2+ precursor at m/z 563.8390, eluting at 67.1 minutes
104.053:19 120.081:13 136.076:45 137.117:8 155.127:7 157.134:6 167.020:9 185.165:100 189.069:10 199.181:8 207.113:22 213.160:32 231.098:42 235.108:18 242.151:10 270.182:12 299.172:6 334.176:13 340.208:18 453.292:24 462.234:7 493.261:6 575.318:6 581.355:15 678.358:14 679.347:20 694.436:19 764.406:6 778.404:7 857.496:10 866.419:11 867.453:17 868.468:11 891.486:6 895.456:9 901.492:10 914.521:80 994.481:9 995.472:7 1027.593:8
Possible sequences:
  VLGYIQLGQK(+8) | 99%
Mods: a heavy SILAC label on K10
Calculated mass: 1125.6637 Da
Error: -0.3 ppm
Matched intensity: 58%
Bonds covered: 7 of 9
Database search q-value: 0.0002
Organism: Homo sapiens
Observed mass: 1125.663 Da
Residues whose order the peaks leave open: V1-L2, G8-Q9
Fragment annotation: a2 185.165, y8 914.521, imm. Y 136.076, b2 213.160, y4 453.292, y6 694.436, y3 340.208, y5 581.355, int. LGY 334.176, b3 270.182, y7 857.496, int. IQ 242.151, y1-H2O 137.117, int. GYIQ 462.234, y1 155.127, int. QLG 299.172

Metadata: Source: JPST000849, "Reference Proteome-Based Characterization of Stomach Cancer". Source organism: Homo sapiens. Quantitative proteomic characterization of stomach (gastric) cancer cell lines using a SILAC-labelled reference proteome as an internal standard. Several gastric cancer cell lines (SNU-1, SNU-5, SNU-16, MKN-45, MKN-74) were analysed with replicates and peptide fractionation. Enzyme used for proteolysis: trypsin. MS/MS on Q Exactive, fragmentation by HCD.